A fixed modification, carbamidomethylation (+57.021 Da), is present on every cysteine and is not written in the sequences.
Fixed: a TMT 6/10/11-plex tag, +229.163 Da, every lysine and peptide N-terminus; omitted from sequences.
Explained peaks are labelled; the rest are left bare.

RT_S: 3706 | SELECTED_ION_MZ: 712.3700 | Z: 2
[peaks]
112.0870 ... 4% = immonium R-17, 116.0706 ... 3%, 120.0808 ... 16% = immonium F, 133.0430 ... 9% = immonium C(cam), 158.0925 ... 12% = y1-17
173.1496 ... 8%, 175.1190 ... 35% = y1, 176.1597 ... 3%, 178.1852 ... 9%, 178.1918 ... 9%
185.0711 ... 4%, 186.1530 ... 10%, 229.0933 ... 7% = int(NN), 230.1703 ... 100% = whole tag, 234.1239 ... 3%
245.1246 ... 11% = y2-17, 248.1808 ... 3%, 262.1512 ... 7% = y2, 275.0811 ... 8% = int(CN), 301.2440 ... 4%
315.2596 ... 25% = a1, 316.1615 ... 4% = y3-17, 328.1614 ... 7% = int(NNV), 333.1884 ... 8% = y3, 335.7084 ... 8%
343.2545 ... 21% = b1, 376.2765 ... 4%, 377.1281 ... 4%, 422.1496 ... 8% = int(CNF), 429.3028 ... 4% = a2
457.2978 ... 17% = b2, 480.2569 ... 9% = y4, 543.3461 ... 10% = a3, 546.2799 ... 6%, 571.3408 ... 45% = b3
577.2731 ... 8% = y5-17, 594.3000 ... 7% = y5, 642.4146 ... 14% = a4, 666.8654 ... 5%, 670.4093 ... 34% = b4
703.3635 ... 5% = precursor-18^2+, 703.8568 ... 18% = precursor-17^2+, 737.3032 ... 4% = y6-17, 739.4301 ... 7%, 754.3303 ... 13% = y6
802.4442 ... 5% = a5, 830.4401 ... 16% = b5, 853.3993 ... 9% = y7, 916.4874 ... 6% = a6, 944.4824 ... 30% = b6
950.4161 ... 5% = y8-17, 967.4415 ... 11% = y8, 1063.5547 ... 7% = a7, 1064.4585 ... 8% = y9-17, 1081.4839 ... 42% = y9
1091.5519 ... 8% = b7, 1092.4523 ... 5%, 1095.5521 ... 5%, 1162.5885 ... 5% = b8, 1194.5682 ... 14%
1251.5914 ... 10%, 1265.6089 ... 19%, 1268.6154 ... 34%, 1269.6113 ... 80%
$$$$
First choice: INNVCNFASR [99%]
PTMs: only the fixed ones; Mass error: +1.0 ppm; Share of listed intensity explained: 71%; Bond coverage: 9 of 9; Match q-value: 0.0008

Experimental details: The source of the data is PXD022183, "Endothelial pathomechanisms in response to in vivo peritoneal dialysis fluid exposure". The sample was obtained from Homo sapiens. Digestion protease: trypsin. Spectra were acquired by HCD fragmentation; the instrument was Q Exactive.